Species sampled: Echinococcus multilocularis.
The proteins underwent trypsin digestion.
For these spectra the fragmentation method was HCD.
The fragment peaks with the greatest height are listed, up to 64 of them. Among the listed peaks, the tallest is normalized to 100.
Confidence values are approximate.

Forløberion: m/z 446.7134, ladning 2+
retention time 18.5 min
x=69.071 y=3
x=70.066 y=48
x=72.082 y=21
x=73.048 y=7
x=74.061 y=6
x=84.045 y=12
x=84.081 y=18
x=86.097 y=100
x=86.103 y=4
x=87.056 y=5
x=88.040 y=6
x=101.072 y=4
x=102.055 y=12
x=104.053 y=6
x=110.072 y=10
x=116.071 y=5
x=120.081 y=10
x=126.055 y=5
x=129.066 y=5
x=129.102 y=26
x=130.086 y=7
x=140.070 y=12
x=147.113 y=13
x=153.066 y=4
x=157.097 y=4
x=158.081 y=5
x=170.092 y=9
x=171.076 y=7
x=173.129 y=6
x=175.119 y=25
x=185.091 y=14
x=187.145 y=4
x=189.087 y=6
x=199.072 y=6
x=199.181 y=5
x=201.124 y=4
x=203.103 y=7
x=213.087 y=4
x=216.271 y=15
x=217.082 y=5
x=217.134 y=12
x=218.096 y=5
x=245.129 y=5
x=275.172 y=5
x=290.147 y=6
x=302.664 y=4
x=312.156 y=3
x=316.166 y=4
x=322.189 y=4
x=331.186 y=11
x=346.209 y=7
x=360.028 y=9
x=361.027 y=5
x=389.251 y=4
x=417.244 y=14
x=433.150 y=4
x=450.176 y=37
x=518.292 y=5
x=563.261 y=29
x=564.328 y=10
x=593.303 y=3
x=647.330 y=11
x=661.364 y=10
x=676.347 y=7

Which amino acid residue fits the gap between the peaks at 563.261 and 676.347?
Spacing 113.086 -> leucine or isoleucine (L/I), residue mass 113.084.

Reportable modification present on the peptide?
Yes, namely carbamidomethylation on C5.

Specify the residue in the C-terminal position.
Residue: arginine (R).

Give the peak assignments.
- 175.12: y1+
- 290.15: y2+
- 450.18: y3+
- 563.26: y4+
- 676.35: y5+
- 217.08: b2+
- 433.15: y3-NH3+
- 199.07: b2-H2O+
- 312.16: b3-H2O+
- 102.06: a1+
- 189.09: a2+
- 84.05: imm. E-H2O
- 86.10: imm. L/I
- 88.04: imm. D

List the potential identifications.
ESIIC[Carbamidomethyl]DR
Estimated probability: 98%
Other possibilities: none found

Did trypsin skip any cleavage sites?
No missed cleavages.

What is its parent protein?
Spectrin beta chain (EmuJ_000849000, A0A068YF82), residues 1876 to 1882.

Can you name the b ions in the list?
b2.

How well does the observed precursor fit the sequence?
The calculated value is m/z 446.7133, and the resulting error is +0.3 ppm.